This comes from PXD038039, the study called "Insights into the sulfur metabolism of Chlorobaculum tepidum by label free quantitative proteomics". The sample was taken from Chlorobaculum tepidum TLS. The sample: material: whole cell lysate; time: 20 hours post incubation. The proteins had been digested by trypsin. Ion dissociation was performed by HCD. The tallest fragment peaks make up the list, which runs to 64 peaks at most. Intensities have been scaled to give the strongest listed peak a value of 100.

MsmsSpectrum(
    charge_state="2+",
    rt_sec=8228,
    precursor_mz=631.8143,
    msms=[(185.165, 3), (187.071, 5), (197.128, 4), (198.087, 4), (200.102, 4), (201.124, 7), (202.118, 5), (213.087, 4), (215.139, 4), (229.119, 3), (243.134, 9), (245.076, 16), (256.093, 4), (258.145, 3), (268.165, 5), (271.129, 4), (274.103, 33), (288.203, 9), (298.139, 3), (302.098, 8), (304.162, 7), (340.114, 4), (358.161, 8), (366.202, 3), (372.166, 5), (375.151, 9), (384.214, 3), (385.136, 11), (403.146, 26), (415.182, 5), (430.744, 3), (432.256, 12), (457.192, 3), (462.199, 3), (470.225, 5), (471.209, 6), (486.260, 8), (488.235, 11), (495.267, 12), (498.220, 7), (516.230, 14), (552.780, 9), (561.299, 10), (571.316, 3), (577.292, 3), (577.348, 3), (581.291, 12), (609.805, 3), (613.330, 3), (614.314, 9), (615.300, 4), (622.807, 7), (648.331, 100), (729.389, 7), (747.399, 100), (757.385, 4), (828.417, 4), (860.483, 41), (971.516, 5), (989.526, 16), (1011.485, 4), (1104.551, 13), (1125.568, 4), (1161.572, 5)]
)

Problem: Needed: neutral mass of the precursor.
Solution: From (m/z − 1.00728) × 2 we get 1261.614 Da.

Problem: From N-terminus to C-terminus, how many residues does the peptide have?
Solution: 11 residues long.

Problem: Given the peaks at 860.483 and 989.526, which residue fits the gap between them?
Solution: Delta = 129.043; match: glutamate (E) (residue mass 129.043).

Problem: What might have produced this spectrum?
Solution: TGDELVSEKER
Assignment confidence: almost certain

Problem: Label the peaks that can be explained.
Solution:
y2 304.16
y3 432.26
y4 561.30
y5 648.33
y6 747.40
y7 860.48
y7(2+) 430.74
y8 989.53
y8(2+) 495.27
y9 1104.55
y9(2+) 552.78
y10 1161.57
y10(2+) 581.29
b3 274.10
b4 403.15
b5 516.23
b6 615.30
y6-H2O 729.39
y8-H2O 971.52
y8-H2O(2+) 486.26
b3-H2O 256.09
b4-H2O 385.14
b5-H2O 498.22
a4 375.15
a5 488.24
precursor-H2O(2+) 622.81
internal EL-CO 215.14
internal EL 243.13
internal DE 245.08
internal EK 258.15
internal GDE 302.10
internal DEL 358.16
internal GDEL 415.18